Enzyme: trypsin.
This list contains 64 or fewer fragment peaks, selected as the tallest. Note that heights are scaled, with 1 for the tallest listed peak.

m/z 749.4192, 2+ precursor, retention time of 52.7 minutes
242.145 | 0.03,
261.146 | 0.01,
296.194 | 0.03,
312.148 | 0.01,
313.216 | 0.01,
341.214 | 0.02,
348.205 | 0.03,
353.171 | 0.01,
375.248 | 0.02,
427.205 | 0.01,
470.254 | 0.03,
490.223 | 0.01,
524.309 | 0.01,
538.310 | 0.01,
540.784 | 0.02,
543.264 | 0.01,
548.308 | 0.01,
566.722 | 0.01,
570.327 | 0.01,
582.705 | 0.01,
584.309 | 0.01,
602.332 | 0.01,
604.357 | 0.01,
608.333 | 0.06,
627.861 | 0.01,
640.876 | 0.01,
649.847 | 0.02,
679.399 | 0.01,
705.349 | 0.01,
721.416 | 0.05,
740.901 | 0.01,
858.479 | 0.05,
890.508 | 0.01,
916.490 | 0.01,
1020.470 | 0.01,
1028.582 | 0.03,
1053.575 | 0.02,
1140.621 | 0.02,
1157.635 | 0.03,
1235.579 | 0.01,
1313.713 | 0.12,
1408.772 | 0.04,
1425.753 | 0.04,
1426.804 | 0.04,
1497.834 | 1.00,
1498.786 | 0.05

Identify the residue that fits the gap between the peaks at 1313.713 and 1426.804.
The spacing of 113.091 matches leucine or isoleucine (L/I), whose residue mass is 113.084.

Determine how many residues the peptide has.
A total of 14 residues.

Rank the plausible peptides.
ALGVEGIHLYALNK
Confidence: almost certain, 99%

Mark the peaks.
242.145 -> b3, 341.214 -> b4, 470.254 -> b5, 608.333 -> y5, 721.416 -> y6, 740.901 -> p-NH3++, 858.479 -> y7, 890.508 -> b9, 1028.582 -> y9, 1053.575 -> b10, 1140.621 -> y10-NH3, 1157.635 -> y10, 1313.713 -> y12, 1408.772 -> y13-H2O, 1426.804 -> y13, 1497.834 -> p